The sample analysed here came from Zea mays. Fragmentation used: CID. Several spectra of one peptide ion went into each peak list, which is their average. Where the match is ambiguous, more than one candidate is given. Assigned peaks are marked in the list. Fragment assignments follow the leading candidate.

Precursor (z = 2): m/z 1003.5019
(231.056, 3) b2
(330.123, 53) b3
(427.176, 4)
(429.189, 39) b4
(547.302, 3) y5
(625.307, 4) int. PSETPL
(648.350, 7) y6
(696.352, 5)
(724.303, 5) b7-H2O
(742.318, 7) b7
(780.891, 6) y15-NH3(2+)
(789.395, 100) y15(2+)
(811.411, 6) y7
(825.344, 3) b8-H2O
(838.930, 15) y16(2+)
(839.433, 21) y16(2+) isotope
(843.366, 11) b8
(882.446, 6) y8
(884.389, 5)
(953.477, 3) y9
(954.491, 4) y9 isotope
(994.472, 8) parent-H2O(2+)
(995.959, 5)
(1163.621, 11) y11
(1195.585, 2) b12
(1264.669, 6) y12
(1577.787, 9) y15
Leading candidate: DDVVPSETPLAAYTTGELK
Estimated confidence: 0.99
Alternatives: none
Chemical formula: C88H140N20O33
Monoisotopic mass: 2004.9892 Da
Bonds covered: 10 of 18
Residues the ladder does not order: P5-E7, P9-L10, T15-K19